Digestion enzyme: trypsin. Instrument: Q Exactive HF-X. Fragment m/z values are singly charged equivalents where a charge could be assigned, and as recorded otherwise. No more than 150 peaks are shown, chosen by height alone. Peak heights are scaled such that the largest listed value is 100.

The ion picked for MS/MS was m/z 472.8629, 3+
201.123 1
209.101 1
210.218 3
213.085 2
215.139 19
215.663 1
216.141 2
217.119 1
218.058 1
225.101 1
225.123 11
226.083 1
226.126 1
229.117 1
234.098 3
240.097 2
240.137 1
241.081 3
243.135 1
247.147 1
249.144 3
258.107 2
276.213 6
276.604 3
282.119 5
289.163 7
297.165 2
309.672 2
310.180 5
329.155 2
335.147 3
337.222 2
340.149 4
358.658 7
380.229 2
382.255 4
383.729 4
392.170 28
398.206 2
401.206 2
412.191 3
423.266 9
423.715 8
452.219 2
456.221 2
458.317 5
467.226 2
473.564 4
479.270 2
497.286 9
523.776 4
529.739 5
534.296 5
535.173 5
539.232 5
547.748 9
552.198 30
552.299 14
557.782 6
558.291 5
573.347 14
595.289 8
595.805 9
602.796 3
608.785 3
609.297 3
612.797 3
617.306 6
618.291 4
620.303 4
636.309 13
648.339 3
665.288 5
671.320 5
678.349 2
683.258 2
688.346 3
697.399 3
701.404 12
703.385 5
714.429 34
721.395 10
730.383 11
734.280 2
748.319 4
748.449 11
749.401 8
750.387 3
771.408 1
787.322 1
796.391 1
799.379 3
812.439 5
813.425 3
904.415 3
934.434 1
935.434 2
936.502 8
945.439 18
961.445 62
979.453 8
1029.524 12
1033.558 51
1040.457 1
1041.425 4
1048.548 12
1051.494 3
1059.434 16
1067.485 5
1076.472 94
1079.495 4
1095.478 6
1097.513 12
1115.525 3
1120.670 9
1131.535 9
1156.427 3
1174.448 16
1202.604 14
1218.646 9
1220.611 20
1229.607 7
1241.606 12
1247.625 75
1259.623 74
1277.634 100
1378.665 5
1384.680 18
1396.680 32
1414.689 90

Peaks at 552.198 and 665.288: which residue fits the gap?
Gap of 113.090 observed, consistent with residue mass 113.084 for leucine or isoleucine (L/I).

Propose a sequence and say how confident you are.
ELDGRT(+79.97)LC(+57.02)GC(+57.02)R
Confidence in the match: 99%

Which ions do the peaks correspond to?
mz,ion
215.14,a2
216.14,a2 iso1
225.12,b2-H2O
226.13,b2-H2O iso1
243.14,b2
276.60,y4²⁺
329.16,int. DGR
335.15,y2
340.15,b3-H2O
392.17,y3
535.17,y4-NH3
552.20,y4
595.29,y10-H3PO4²⁺
665.29,y5
734.28,b6-H2O
748.32,y6-H3PO4
904.42,y7-H3PO4
961.45,y8-H3PO4
1041.43,y8-H2O
1059.43,y8
1076.47,y9-H3PO4
1156.43,y9-H2O
1174.45,y9

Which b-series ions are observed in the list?
b2.

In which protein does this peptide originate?
Serine/arginine-rich splicing factor 3 (SRSF3, P84103), residues 65 to 75.

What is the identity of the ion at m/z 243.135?
m/z: 243.135 | Ion: b2 | Description: the first 2 residues (EL), charge 1+